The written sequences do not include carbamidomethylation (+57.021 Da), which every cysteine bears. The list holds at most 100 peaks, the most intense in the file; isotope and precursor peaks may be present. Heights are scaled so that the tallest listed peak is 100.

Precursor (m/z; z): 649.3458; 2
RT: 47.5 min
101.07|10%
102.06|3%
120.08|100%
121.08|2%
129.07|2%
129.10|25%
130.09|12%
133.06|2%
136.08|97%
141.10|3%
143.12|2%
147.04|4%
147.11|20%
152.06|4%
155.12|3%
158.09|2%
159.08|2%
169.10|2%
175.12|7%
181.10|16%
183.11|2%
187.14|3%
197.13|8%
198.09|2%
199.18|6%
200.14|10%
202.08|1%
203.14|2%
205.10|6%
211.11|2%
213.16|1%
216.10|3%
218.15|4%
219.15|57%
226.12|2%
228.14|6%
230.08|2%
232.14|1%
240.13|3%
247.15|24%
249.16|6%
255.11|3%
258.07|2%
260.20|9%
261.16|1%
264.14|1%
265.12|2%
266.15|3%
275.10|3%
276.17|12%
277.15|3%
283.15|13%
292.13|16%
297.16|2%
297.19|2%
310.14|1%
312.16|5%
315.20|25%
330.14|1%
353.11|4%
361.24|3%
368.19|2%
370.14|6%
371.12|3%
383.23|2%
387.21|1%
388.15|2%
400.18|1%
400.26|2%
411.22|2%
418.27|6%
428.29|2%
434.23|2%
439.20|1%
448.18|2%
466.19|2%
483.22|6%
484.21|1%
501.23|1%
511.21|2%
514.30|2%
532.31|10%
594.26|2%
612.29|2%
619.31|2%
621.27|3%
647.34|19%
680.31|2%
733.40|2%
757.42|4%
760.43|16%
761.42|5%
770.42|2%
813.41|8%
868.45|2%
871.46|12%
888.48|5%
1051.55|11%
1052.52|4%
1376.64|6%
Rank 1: VFYQIDNGTIK (confidence 0.99)
Error: +4.3 ppm
Share of listed intensity explained: 63%
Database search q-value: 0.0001
Protein match: Ig-like domain-containing protein (HMPREF9195_00750, A0AA87TFF9)
Neutral mass: 1296.677 Da
Residues the ladder does not order: V1-F2
Assignments:
120.08 → Imm-F
136.08 → Imm-Y
219.15 → a2
129.10 → y1-H2O
247.15 → b2
147.11 → y1
647.34 → y6
760.43 → y7
292.13 → internal-YQ
871.46 → y8-NH3
130.09 → y1-NH3
1051.55 → y9
101.07 → Imm-Q
532.31 → y5
260.20 → y2
418.27 → y4
888.48 → y8
361.24 → y3
230.08 → internal-DN
121.08 → Imm-F isotope
514.30 → y5-H2O
400.26 → y4-H2O
159.08 → internal-GT
388.15 → internal-DNGT
439.20 → internal-FYQ
400.18 → internal-IDNG
264.14 → internal-YQ-CO
202.08 → internal-DN-CO

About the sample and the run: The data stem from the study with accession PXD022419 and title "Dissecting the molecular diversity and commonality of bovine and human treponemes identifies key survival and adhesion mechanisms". Sample details: organism: Treponema sp. T19; material: cell pellet. The proteins had been digested by trypsin. Data were collected on Q Exactive.